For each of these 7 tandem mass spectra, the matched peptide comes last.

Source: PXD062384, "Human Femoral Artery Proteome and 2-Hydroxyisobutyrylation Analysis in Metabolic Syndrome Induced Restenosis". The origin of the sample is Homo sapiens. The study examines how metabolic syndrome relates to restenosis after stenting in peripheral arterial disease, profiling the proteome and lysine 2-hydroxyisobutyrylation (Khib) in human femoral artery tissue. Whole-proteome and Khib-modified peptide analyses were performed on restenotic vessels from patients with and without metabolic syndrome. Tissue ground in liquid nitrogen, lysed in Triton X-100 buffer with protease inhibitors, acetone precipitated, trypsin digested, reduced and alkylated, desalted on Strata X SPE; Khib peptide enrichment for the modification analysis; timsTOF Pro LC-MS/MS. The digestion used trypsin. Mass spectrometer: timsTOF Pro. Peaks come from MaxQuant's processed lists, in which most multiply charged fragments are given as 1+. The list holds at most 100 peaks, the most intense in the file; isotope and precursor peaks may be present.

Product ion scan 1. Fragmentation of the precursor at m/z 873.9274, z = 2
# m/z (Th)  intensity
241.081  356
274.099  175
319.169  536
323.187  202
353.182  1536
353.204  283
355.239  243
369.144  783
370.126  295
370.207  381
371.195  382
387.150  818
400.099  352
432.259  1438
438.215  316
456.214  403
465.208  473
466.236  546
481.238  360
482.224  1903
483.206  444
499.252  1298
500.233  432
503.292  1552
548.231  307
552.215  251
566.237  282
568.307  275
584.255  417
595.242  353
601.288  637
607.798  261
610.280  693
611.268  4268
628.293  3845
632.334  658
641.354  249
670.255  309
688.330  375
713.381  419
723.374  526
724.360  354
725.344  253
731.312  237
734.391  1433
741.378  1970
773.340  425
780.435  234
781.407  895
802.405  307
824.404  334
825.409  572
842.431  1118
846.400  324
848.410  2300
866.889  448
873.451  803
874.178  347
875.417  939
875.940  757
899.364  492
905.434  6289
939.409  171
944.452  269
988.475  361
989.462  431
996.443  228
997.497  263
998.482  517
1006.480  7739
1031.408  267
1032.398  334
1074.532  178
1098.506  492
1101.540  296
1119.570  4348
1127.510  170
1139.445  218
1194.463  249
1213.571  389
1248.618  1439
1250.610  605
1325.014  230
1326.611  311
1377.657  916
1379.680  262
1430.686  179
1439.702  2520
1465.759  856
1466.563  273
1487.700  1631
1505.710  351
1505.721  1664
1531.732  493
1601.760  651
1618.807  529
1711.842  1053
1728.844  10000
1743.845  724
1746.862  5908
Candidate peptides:
1) QQLEEQKNAPMFQR (prob. 90%)
Calculated monoisotopic mass: 1745.8519 Da
Backbone bonds with an ion: 5 of 13
Ion assignments: b3-NH3+ (353.18), b3+ (370.21), QLE internal (371.20), EEQ internal (387.15), b4-H2O+ (481.24), b4-NH3+ (482.22), b4+ (499.25), QLEE internal (500.23), b5-H2O+ (610.28), b5-NH3+ (611.27), b5+ (628.29), y7-NH3+ (846.40), b8+ (998.48), y9+ (1119.57), y10+ (1248.62), y11+ (1377.66), y13-NH3+ (1601.76), y13+ (1618.81), parent+ (1746.86)

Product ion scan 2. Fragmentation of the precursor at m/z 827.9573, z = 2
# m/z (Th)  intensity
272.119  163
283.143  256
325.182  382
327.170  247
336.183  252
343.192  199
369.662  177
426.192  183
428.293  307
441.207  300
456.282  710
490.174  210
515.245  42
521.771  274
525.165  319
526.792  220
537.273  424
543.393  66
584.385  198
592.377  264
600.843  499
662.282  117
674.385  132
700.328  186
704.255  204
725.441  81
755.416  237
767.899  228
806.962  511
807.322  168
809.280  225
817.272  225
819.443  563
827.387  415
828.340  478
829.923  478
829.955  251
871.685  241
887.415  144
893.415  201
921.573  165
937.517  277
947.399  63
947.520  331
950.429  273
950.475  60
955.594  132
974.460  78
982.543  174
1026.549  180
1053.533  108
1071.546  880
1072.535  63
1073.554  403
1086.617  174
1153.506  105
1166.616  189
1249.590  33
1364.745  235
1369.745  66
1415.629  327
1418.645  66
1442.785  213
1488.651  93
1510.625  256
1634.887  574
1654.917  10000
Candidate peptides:
1) LTAGLKPGQDANLTQK (prob. 90%)
Calculated monoisotopic mass: 1653.9050 Da
Backbone bonds with an ion: 6 of 15
Ion assignments: b5+ (456.28), b11++ (526.79), y6+ (674.39), parent-NH3++ (819.44), y10-H2O+ (1053.53), y10+ (1071.55), b12+ (1166.62), y13+ (1369.75), parent+ (1654.92)

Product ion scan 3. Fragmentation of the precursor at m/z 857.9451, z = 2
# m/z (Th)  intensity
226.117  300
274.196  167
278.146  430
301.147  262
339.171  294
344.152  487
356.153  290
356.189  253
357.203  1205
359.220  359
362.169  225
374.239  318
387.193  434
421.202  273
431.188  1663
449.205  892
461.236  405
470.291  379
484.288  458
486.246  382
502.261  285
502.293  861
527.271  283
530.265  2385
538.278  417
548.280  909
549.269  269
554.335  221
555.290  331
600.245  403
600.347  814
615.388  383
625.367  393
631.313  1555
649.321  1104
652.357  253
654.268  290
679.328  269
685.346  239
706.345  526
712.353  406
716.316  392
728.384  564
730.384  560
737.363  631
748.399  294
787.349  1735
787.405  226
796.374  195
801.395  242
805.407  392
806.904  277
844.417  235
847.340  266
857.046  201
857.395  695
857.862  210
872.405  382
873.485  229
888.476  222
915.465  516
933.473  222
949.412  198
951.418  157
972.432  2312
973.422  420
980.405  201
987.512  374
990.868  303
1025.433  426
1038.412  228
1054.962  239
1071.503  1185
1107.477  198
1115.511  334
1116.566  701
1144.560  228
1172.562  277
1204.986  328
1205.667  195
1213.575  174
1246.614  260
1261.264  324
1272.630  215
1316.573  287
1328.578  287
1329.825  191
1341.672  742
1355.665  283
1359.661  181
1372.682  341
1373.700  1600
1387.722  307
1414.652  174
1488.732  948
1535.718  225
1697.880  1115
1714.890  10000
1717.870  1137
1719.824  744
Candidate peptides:
1) ILDKEEDEQLQNLK (prob. 90%)
Calculated monoisotopic mass: 1713.8785 Da
Backbone bonds with an ion: 9 of 13
Ion assignments: y3+ (374.24), b4+ (470.29), y4-H2O+ (484.29), y4+ (502.29), y5+ (615.39), b6+ (728.38), y13++ (801.40), y8+ (987.51), y9+ (1116.57), b10+ (1213.58), b11+ (1341.67), y11-H2O+ (1355.67), y11+ (1373.70), y12+ (1488.73), parent+ (1714.89)

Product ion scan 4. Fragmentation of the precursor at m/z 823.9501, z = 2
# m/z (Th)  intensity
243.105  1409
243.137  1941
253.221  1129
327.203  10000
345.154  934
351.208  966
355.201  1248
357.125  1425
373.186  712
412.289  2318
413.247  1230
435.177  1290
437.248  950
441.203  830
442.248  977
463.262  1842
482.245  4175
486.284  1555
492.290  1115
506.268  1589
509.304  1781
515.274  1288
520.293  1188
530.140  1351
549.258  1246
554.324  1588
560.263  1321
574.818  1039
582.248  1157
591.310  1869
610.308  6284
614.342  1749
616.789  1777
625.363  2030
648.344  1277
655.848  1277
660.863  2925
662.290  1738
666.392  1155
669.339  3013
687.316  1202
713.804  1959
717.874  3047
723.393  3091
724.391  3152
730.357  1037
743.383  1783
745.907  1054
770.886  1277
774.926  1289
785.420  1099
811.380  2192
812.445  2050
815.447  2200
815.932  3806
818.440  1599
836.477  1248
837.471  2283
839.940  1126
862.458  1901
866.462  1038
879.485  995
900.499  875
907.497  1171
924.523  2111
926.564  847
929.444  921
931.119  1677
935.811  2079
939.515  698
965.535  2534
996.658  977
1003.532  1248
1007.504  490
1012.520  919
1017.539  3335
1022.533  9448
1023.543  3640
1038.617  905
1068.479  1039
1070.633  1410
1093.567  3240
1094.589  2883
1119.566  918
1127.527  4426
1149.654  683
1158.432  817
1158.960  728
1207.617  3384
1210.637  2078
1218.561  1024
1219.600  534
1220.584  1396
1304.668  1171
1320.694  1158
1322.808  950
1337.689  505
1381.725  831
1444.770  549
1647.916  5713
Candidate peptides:
1) VLNLNAGEILQMFGK (prob. 99%)
Calculated monoisotopic mass: 1645.8862 Da
Backbone bonds with an ion: 10 of 14
Ion assignments: b3+ (327.20), y3+ (351.21), y4+ (482.25), b5+ (554.32), y5+ (610.31), b6+ (625.36), y12++ (660.86), y13++ (717.87), y6+ (723.39), parent-NH3++ (815.45), y7+ (836.48), b9-NH3+ (907.50), b9+ (924.52), y9+ (1022.53), y9+ 13C (1023.54), y10+ (1093.57), y11+ (1207.62), y12+ (1320.69)

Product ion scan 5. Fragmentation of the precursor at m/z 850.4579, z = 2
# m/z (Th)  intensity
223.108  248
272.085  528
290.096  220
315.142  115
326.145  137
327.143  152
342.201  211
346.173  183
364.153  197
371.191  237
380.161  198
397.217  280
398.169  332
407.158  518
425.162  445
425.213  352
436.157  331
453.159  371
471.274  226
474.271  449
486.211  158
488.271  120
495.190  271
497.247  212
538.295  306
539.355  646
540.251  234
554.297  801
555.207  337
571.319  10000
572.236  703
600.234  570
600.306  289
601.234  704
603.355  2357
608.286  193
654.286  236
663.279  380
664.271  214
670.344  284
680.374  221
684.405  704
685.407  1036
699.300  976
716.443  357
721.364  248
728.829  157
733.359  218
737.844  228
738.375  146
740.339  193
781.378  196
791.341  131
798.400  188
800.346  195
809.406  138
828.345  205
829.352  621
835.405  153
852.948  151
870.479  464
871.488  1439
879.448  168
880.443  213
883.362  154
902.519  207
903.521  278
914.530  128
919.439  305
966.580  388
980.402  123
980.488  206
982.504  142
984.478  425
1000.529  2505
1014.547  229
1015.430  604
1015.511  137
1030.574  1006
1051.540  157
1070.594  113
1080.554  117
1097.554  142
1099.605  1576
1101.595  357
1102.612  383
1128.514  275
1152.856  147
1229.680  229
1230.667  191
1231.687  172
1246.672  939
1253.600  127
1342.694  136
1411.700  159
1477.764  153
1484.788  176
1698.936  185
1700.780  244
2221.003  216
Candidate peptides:
1) EVLEQAGAWIPLVM(ox)K (prob. 90%)
Calculated monoisotopic mass: 1698.9015 Da
Backbone bonds with an ion: 7 of 14
Ion assignments: b3+ (342.20), y5-CH4SO+ (539.36), y5+ (603.36), b6+ (670.34), y6+ (716.44), b8-NH3+ (781.38), b8+ (798.40), y7+ (902.52), y9-CH4SO+ (966.58), b9+ (984.48), y9+ (1030.57), b10-NH3+ (1080.55), b10+ (1097.55), y10+ (1101.60), y11+ (1229.68)

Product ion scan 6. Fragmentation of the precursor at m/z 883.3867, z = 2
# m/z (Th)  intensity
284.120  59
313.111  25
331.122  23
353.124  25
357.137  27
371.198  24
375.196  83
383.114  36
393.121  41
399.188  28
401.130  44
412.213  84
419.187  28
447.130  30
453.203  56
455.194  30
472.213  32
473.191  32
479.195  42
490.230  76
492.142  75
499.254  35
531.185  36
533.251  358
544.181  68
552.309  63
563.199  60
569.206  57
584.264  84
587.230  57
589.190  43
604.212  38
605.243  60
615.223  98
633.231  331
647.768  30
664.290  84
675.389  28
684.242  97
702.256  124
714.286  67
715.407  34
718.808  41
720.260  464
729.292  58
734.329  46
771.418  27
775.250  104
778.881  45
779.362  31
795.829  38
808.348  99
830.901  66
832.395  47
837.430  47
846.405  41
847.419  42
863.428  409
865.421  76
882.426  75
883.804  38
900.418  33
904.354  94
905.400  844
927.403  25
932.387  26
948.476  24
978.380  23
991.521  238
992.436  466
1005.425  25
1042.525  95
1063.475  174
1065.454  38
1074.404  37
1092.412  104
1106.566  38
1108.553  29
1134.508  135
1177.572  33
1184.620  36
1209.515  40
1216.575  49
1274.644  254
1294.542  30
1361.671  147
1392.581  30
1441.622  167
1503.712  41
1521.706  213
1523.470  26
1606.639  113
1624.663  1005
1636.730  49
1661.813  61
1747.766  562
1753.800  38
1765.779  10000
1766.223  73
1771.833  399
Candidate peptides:
1) EDC(cam)SPADKPYIDEAR (prob. 90%)
Calculated monoisotopic mass: 1764.7625 Da
Backbone bonds with an ion: 9 of 14
Ion assignments: y3+ (375.20), y4-H2O+ (472.21), y4+ (490.23), b4+ (492.14), b5+ (589.19), b7+ (775.25), y7-NH3+ (846.41), y7+ (863.43), y8+ (991.52), y11+ (1274.64), y12+ (1361.67), y13+ (1521.71), y14+ (1636.73), parent+ (1765.78)

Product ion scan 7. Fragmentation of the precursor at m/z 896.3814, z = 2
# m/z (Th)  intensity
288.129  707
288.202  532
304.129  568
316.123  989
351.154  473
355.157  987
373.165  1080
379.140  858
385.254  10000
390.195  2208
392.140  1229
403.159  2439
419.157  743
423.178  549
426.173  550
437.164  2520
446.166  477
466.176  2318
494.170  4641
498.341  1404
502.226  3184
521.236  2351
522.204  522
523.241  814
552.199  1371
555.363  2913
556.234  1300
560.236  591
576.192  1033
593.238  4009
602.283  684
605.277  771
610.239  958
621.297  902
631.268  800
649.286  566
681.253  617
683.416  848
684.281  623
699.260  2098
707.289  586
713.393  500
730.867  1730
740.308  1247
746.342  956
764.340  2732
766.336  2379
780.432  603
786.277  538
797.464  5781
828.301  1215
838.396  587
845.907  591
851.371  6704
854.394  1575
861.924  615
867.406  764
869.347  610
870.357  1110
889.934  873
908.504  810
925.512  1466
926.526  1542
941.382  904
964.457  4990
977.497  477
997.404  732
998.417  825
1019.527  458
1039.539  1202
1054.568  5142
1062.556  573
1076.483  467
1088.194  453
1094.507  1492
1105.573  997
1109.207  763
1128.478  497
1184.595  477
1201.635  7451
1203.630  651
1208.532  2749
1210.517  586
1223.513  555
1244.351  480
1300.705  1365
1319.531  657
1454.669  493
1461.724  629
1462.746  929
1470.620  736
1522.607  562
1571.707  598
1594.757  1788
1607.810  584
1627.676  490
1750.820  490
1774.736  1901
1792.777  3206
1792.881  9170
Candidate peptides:
1) FSSDFDELSGWMNEK (prob. 99%)
Calculated monoisotopic mass: 1790.7458 Da
Backbone bonds with an ion: 9 of 14
Ion assignments: b3-H2O+ (304.13), y3-NH3+ (373.17), y3+ (390.20), b4-H2O+ (419.16), b4+ (437.16), y4+ (521.24), b6-H2O+ (681.25), b6+ (699.26), y6-H2O+ (746.34), y6+ (764.34), b7+ (828.30), y7+ (851.37), b8+ (941.38), y8+ (964.46), y9-NH3+ (1076.48), y10+ (1208.53), y12+ (1470.62), y14-NH3+ (1627.68)